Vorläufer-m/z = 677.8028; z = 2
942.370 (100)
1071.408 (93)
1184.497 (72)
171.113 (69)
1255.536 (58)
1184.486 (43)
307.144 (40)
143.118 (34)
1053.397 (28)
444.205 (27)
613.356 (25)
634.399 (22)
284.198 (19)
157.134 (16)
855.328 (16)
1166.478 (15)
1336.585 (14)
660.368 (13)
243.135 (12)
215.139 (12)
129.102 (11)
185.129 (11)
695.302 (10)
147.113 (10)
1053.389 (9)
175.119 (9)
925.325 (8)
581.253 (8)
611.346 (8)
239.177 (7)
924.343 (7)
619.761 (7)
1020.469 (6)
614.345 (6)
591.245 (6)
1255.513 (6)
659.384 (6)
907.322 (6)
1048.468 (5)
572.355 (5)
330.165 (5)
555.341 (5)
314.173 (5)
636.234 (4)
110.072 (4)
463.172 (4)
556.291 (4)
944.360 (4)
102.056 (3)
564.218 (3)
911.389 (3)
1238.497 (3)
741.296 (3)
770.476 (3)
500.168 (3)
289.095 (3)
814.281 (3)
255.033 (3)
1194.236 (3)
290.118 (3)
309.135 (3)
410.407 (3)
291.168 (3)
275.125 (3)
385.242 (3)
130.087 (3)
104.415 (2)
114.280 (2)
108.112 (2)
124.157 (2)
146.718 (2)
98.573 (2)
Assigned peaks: 102.06 Imm-E, 110.07 Imm-H, 129.10 y1-H2O, 130.09 y1-NH3, 143.12 a2, 147.11 y1, 157.13 int AL-CO, 171.11 b2, 185.13 int AL, 215.14 int LE-CO, 243.14 int LE, 275.13 int HH, 284.20 b3, 290.12 y2-NH3, 307.14 y2, 314.17 int ALE, 330.17 int LES, 444.21 y3, 463.17 y7-NH3^2, 581.25 y4, 619.76 y10-NH3^2, 695.30 y5, 855.33 y6, 924.34 y7-H2O, 942.37 y7, 1020.47 a9, 1048.47 b9, 1053.40 y8-H2O, 1071.41 y8, 1166.48 y9-H2O, 1184.50 y9, 1238.50 y10-NH3, 1255.54 y10
Best match: VALESC(cam)NHHC(cam)K
Assignment confidence: 0.99
Explained intensity: 73% | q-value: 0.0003 | Species: Enterobacter cloacae | Precursor neutral mass: 1353.591 Da | Order not shown by the fragments: none

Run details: The analysed material came from Enterobacter cloacae. Sample conditions: strain: ATCC 23355; material: cell lysate; extract: streptavidin enrichment of click-labelled proteins. Digest: trypsin. Spectra from Q Exactive Plus. These are deconvoluted peaks, so an ion of higher charge, the precursor included, can appear at its 1+ m/z.